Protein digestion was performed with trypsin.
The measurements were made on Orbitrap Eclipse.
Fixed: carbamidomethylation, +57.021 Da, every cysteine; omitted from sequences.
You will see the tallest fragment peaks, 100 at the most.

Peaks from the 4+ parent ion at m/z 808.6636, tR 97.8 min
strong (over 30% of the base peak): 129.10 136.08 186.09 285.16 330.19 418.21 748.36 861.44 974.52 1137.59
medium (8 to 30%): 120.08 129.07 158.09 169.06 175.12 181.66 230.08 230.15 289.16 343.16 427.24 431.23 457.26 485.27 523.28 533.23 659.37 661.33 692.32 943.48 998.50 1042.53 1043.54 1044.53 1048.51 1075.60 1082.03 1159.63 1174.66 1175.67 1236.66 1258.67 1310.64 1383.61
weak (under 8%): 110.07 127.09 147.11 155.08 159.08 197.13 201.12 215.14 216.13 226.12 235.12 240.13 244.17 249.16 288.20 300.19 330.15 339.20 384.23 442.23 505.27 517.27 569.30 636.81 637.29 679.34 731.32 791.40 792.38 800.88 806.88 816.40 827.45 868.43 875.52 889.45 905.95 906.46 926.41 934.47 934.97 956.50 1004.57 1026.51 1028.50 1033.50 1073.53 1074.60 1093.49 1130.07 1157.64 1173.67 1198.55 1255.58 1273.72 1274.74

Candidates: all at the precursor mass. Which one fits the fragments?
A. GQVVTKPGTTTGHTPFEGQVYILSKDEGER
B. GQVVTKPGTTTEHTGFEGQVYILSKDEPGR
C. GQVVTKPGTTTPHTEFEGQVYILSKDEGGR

Option C: GQVVTKPGTTTPHTEFEGQVYILSKDEGGR.

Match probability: 0.99
Identified fragments: imm. H (110.07), imm. F (120.08), internal PG-CO (127.09), imm. Y (136.08), internal PG (155.08), a2 (158.09), internal GT (159.08), b2-NH3 (169.06), y1 (175.12), b2 (186.09), internal VT (201.12), internal SK (216.13), internal TK (230.15), internal PH (235.12), b3 (285.16), y3 (289.16), internal VVT (300.19), b4 (384.23), y4 (418.21), y8^2 (431.23), b5 (485.27), y5 (533.23), y10^2 (569.30), y6 (661.33), y7-NH3 (731.32), y7 (748.36), y8 (861.44), b17^2 (905.95), b17^2+i (906.46), b18^2 (934.47), b18^2+i (934.97), y9 (974.52), b19^2 (998.50), y10 (1137.59), y11 (1236.66)